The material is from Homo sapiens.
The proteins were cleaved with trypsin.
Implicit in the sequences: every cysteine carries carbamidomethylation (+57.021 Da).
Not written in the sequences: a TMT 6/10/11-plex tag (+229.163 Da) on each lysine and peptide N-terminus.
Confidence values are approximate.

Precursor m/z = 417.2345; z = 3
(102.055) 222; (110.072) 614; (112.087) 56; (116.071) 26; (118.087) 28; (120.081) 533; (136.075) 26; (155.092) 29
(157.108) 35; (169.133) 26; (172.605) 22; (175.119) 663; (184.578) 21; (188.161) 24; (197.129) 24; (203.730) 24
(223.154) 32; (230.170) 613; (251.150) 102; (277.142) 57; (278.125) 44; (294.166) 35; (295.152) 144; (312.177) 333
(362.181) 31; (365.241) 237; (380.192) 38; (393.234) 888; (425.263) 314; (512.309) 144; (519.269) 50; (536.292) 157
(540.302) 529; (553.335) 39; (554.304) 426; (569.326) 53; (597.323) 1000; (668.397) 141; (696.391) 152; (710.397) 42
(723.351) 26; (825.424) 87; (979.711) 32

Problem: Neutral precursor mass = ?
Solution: Evaluating 3 × (m/z − 1.00728) gives 1248.682 Da.

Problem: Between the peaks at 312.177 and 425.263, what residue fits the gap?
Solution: Difference 113.086, in line with leucine or isoleucine (L/I) (residue mass 113.084).

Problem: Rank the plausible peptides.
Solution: {"YFGVELHR": "99%"}

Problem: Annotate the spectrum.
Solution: y1+ 175.119; y2+ 312.177; y3+ 425.263; y4+ 554.304; y6+ 710.397; b1+ 393.234; b2+ 540.302; b3+ 597.323; b4+ 696.391; y1-H2O+ 157.108; y2-H2O+ 294.166; y2-NH3+ 295.152; y4-H2O+ 536.292; a1+ 365.241; a2+ 512.309; a3+ 569.326; a4+ 668.397; internal LH-CO 223.154; internal LH 251.150; internal ELH-H2O 362.181; internal ELH 380.192; E immonium 102.055; H immonium 110.072; R-NH3 immonium 112.087; F immonium 120.081; Y immonium 136.075; whole tag 230.170

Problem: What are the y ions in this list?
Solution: y1, y2, y3, y4 and y6.

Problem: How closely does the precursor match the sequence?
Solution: Theoretical m/z = 417.2345, thus error = -0.1 ppm.

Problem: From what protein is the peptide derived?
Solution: Mitogen-activated protein kinase kinase kinase 4 (MAP3K4, Q9Y6R4), residues 1405 to 1412.

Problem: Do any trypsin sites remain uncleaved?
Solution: Missed cleavages: none.